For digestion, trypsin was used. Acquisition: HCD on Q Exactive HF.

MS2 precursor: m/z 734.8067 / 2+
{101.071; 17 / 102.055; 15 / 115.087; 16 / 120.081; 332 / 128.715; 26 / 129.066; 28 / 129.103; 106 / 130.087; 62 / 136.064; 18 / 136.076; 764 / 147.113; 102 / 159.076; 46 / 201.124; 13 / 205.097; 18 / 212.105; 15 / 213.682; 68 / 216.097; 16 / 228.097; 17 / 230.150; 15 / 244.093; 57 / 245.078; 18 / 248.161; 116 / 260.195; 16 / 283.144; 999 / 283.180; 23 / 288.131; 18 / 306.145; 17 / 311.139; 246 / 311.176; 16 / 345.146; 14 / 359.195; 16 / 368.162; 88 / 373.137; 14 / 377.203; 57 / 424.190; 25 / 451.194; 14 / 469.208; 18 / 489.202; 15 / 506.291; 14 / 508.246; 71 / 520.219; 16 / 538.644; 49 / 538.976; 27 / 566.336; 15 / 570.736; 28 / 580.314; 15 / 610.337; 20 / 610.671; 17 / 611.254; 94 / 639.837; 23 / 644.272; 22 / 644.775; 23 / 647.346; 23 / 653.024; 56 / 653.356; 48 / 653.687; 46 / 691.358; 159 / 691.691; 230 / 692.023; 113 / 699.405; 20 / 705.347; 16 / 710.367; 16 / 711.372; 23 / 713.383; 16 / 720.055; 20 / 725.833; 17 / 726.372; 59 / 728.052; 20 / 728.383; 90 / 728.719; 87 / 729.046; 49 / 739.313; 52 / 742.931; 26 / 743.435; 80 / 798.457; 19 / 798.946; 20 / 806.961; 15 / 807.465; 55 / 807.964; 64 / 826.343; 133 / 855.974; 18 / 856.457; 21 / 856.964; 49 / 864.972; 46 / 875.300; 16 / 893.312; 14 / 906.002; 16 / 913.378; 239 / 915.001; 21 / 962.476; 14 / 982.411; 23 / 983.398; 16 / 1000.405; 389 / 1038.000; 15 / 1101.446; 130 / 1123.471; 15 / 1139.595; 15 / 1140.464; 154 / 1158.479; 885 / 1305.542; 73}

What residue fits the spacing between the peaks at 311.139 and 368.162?
The difference is 57.023, which corresponds to glycine (G), residue mass 57.021.

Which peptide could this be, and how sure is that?
YFGTSSSQCMETK
Probability: 99%

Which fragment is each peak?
{"283.144": "a2", "1158.479": "y11", "136.076": "imm(Y)", "1000.405": "y9", "120.081": "imm(F)", "311.139": "b2", "913.378": "y8", "1140.464": "y11-H2O", "826.343": "y7", "1101.446": "y10", "248.161": "y2", "129.103": "y1-H2O", "147.113": "y1", "611.254": "y5", "368.162": "b3", "1305.542": "y12", "508.246": "y4", "130.087": "y1-NH3", "377.203": "y3", "739.313": "y6", "159.076": "int GT", "570.736": "y11-H2O²⁺", "644.775": "y12-H2O²⁺ M+1", "982.411": "y9-H2O", "644.272": "y12-H2O²⁺", "205.097": "int FG", "469.208": "b4", "306.145": "int FGT", "101.071": "imm(Q)", "216.097": "int SQ", "359.195": "y3-H2O", "230.150": "y2-H2O", "102.055": "imm(E)", "451.194": "b4-H2O"}

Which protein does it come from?
Zinc transporter ZIP12 (Slc39a12, Q5FWH7), residues 173 to 185.